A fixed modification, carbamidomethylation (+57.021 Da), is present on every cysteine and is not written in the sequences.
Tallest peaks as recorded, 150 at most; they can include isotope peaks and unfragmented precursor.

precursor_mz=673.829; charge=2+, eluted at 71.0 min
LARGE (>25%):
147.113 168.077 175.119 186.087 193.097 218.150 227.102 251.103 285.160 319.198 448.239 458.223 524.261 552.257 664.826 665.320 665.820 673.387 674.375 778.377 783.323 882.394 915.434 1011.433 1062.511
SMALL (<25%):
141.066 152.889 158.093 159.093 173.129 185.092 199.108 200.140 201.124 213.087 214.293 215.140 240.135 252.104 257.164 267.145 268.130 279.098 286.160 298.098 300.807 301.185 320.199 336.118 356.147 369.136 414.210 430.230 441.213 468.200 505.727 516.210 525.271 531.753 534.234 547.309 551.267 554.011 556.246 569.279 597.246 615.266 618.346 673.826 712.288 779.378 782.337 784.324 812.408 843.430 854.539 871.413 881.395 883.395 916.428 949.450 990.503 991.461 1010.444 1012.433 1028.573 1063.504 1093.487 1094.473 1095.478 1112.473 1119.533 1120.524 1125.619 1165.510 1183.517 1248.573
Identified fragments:
y1 +K: 147.113
y2 +A: 218.150
y3 +T: 319.198
y4 +E: 448.239
y5 +V: 547.309
y6 +A: 618.346
y7 +C: 778.377
y8 +H: 915.434
y8^2: 458.223
y9 +F: 1062.511
y9^2: 531.753
b2 +QG: 186.087
b5 +VFH: 569.279
y2-H2O: 200.140
y2-NH3: 201.124
y3-H2O: 301.185
y4-H2O: 430.230
b2-H2O: 168.077
b3-H2O: 267.145
b3-NH3: 268.130
b4-H2O: 414.210
b5-H2O: 551.267
b5-NH3: 552.257
b6-NH3: 712.288
b7-H2O: 782.337
b7-NH3: 783.323
b8-NH3: 882.394
b9-H2O: 1010.444
b9-NH3: 1011.433
b9-H2O^2: 505.727
b10-NH3: 1112.473
b11-NH3: 1183.517
a2: 158.093
p-H2O^2: 664.826
p-NH3^2: 665.320
p^2: 673.826
internal HC: 298.098
internal HCA: 369.136
internal HCAV: 468.200
y3 M+1: 320.199
p-NH3^2 M+1: 665.820
y7 M+1: 779.378
b7-NH3 M+1: 784.324
b8-NH3 M+1: 883.395
b9-NH3 M+1: 1012.433
Candidate sequences:
  QGVFHCAVETAK - 99%
Modified residues: only the fixed ones; Cleavages seen: 10 of 11; Source protein: Mitochondrial dicarboxylate carrier (Slc25a10, O89035); Position in protein: 234-245; Species: Rattus norvegicus; Neutral mass: 1345.643 Da; Cleavage: one end was not made by the enzyme; Order not shown by the fragments: Q1-G2

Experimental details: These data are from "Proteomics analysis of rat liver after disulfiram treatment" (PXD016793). Organism(s): Rattus norvegicus. The sample: strain: Sprague-Dawley; material: liver; treatment: disulfiram; dose: 100 mg/kg body weight; medium: standard diet; time: 12 weeks. The digesting enzyme was trypsin. Acquisition: HCD on Q Exactive.